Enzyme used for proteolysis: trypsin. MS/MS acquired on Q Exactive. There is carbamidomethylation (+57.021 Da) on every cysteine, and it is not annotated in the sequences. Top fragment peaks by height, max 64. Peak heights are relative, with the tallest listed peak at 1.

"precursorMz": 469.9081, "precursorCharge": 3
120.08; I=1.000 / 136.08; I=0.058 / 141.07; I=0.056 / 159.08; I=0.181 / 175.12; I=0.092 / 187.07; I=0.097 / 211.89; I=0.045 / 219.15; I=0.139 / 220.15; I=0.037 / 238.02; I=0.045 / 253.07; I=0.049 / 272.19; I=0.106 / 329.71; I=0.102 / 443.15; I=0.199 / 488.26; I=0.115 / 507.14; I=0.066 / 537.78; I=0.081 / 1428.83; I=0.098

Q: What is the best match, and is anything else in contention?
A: DAFVMADDVLRR
How sure: 99%

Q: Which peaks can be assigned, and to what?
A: {"imm. F": 120.08, "a2+": 159.08, "y8++": 488.26, "y4++": 272.19, "y5++": 329.71, "b2+": 187.07, "y1+": 175.12, "y9++": 537.78}

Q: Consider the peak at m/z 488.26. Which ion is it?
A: m/z 488.26: y8++, the last 8 residues (MADDVLRR), charge 2+.

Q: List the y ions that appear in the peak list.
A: y1, y4, y5, y8 and y9.